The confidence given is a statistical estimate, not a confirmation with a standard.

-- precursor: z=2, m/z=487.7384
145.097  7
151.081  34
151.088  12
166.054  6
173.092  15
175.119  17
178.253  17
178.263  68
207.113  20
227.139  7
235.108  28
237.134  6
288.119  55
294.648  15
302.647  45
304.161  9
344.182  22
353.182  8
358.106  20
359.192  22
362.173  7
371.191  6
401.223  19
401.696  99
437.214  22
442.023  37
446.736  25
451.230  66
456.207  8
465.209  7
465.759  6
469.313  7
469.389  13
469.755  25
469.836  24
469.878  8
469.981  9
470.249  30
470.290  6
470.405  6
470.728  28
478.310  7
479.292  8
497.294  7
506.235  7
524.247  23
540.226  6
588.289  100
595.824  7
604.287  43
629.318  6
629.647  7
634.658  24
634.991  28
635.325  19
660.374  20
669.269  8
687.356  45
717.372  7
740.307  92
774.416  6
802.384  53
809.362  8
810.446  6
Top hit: TADVHFER - high, 99%
Calculated mass: 973.4617 Da; Mass error: +0.5 ppm; Observed mass: 973.462 Da; Order not fixed by the main ion series: none
Assigned peaks:
y_1: 175.119
y_2: 304.161
y_3: 451.230
y_4: 588.289
y_4^2: 294.648
y_5: 687.356
y_5^2: 344.182
y_6: 802.384
y_6^2: 401.696
y_7^2: 437.214
b_2: 173.092
b_3: 288.119
b_5: 524.247
b_5-H2O: 506.235
a_2: 145.097

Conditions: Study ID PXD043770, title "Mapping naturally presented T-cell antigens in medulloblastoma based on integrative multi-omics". The sample is from Homo sapiens. Immunopeptidomics atlas of medulloblastoma: HLA class I and class II peptides were immunoprecipitated from tumors of patients and sequenced by LC-MS/MS to find tumor-associated antigens, compared against a benign immunopeptidome database and integrated with transcriptomic and epigenetic data. Each tumor gives HLA class I and, for some, class II eluates, often with repeated injections. Conditions of this sample: material: brain tumor tissue; clinical group: medulloblastoma; extract: HLA class I immunoprecipitation (W6/32). The samples were not digested with a protease. These are CID spectra acquired on Orbitrap Fusion Lumos.